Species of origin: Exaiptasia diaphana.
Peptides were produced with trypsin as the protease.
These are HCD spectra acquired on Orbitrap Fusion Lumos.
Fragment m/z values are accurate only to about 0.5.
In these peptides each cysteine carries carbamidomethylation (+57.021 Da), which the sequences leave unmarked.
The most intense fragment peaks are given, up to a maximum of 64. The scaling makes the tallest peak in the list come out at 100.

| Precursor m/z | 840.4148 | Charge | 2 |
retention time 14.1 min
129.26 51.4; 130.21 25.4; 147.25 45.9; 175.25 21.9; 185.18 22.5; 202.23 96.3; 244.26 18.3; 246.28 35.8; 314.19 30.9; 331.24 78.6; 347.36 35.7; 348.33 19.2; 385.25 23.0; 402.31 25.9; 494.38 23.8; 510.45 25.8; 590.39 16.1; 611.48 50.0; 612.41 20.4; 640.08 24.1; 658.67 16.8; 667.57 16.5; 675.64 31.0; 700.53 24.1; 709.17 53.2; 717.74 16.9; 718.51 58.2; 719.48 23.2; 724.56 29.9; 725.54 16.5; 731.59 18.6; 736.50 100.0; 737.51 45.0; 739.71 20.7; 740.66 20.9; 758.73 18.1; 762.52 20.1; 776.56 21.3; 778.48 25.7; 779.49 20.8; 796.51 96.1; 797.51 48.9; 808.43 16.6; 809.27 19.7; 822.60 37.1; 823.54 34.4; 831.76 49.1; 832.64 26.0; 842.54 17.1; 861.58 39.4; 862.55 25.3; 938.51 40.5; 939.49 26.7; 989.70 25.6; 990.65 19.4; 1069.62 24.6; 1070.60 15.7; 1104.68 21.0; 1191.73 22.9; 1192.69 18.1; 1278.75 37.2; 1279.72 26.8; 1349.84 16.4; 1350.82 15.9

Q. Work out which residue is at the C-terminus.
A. The residue is lysine (K).

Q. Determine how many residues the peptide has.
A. A total of 15 residues.

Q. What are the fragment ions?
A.
| m/z | ion |
|---|---|
| 202.23 | b2 |
| 331.24 | b3 |
| 129.26 | y1-H2O |
| 611.48 | y5 |
| 831.76 | prec-H2O^2 |
| 147.25 | y1 |
| 938.51 | b9-H2O |
| 861.58 | y7 |
| 1278.75 | y11 |
| 246.28 | y2 |
| 347.36 | y3 |
| 675.64 | y12^2 |
| 314.19 | b3-NH3 |
| 724.56 | y6 |
| 1279.72 | y11 13C |
| 402.31 | b4 |
| 510.45 | y4 |
| 989.70 | y8 |
| 862.55 | y7 13C |
| 1069.62 | b10 |
| 640.08 | y11^2 |
| 385.25 | b4-NH3 |
| 1191.73 | y10 |
| 185.18 | b2-NH3 |
| 1104.68 | y9 |
| 612.41 | y5 13C |
| 990.65 | y8 13C |
| 1192.69 | y10 13C |
| 725.54 | y6 13C |
| 667.57 | b12^2 |
| 1349.84 | y12 |
| 1350.82 | y12 13C |
| 1070.60 | b10 13C |

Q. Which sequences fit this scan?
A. SNEASSDKHITYTVK, very strong